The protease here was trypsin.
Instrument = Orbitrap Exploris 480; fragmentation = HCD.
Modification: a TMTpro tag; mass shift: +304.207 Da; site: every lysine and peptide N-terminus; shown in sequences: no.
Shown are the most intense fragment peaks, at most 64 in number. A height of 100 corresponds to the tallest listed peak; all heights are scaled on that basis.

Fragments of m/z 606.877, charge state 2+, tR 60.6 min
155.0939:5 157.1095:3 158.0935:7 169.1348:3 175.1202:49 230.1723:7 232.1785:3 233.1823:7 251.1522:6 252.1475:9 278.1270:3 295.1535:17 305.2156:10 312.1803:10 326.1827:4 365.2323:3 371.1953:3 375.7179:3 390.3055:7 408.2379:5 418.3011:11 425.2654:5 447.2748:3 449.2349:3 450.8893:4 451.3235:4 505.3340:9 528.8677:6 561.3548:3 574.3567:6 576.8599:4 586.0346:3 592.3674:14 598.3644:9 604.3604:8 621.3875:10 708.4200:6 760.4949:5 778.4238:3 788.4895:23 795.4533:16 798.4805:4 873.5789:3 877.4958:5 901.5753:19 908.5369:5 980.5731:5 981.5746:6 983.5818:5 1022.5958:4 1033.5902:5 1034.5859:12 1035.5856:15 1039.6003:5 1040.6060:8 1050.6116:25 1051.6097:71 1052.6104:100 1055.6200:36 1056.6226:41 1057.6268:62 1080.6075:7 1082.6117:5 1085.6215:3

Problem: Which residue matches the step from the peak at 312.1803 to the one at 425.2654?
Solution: Here the gap is 113.0851, a match for leucine or isoleucine (L/I) with its residue mass of 113.0841.

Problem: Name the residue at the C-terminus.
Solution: Arginine, R.

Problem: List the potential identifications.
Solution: LSSPVLHR (confidence 99%)

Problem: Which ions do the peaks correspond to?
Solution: y1 = 175.1202, y2 = 312.1803, y3 = 425.2654, y5 = 621.3875, y6 = 708.4200, y7 = 795.4533, b1 = 418.3011, b2 = 505.3340, b3 = 592.3674, b5 = 788.4895, b6 = 901.5753, y1-H2O = 157.1095, y1-NH3 = 158.0935, y2-NH3 = 295.1535, y3-NH3 = 408.2379, y5-NH3 = 604.3604, y7-NH3 = 778.4238, b3-H2O = 574.3567, a1 = 390.3055, a5 = 760.4949, a6 = 873.5789, precursor-NH3^2 = 598.3644, internal SSPV = 371.1953, internal PVLH = 447.2748, cleaved tag = 305.2156

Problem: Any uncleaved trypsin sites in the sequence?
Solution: No missed cleavages.

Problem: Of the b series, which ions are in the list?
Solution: b1, b2, b3, b5 and b6.